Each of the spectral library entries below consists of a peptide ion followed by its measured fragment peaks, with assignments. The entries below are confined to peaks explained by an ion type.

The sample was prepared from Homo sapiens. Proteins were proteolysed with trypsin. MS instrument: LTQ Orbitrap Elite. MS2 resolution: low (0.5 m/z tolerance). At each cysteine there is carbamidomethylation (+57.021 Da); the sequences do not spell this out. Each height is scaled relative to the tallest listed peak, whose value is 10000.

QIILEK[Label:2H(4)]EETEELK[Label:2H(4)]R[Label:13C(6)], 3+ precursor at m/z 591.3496
1043.6 / 228 [y8+]
915.5 / 219 [y7+ isotope]
914.5 / 383 [y7+]
785.4 / 685 [y6+]
766.3 / 10000 [y12++]
711.4 / 368 [b6-H2O+]
709.7 / 4543 [y11++]
684.4 / 606 [y5+]
653.0 / 3406 [y10++]
644.1 / 1086 [y10-H2O++]
522.3 / 861 [y8++]
511.1 / 2544 [y12+++]
473.3 / 1285 [y11+++]
426.3 / 464 [y3+]
355.2 / 271 [b3+]
338.1 / 820 [b3-NH3+]
242.2 / 254 [b2+]
181.1 / 431 [y1+]
ID confidence: 99%

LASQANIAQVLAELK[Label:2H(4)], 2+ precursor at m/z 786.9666
1423.9 / 518 [b14+ isotope]
1422.9 / 505 [b14+]
1390.2 / 384 [y13+ isotope]
1389.0 / 352 [y13+]
1310.8 / 551 [b13+ isotope]
1309.7 / 544 [b13+]
1181.9 / 518 [b12+ isotope]
1180.8 / 731 [b12+]
1174.8 / 1421 [y11+ isotope]
1173.9 / 3040 [y11+]
1110.6 / 746 [b11+ isotope]
1109.7 / 1479 [b11+]
1103.8 / 2158 [y10+ isotope]
1102.9 / 4490 [y10+]
1092.8 / 269 [b11-NH3+]
997.6 / 526 [b10+ isotope]
996.7 / 1191 [b10+]
989.7 / 920 [y9+ isotope]
988.8 / 1670 [y9+]
979.7 / 703 [b10-NH3+]
978.8 / 404 [b10-H2O+]
897.6 / 645 [b9+]
876.7 / 3728 [y8+ isotope]
875.7 / 10000 [y8+]
805.7 / 815 [y7+ isotope]
804.7 / 2108 [y7+]
778.3 / 2612 [p-H2O++]
769.6 / 2258 [b8+]
752.4 / 667 [b8-NH3+]
699.5 / 708 [b7+ isotope]
698.5 / 2051 [b7+]
695.3 / 2522 [y13++]
681.5 / 2576 [b7-NH3+]
676.5 / 1168 [y6+]
585.4 / 574 [b6+]
578.6 / 685 [y5+ isotope]
577.5 / 2174 [y5+]
569.3 / 272 [b6-NH3+ isotope]
568.3 / 1031 [b6-NH3+]
471.2 / 850 [b5+]
465.3 / 392 [y4+ isotope]
464.4 / 2449 [y4+]
393.3 / 665 [y3+]
382.4 / 309 [b4-H2O+]
375.3 / 513 [y3-H2O+]
264.2 / 660 [y2+]
ID confidence: 99%

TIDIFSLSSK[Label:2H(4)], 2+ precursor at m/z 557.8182
901.5 / 1522 [y8+ isotope]
900.5 / 10000 [y8+]
877.6 / 206 [b8+]
785.5 / 1134 [y7+]
772.5 / 336 [b7-H2O+]
673.4 / 475 [y6+ isotope]
672.4 / 3438 [y6+]
590.3 / 320 [b5+]
548.6 / 6099 [p-H2O++]
525.3 / 1241 [y5+]
443.2 / 974 [b4+]
415.3 / 628 [a4+]
330.1 / 1212 [b3+]
325.2 / 375 [y3+]
215.1 / 1422 [b2+]
187.1 / 2181 [a2+]
ID confidence: 99%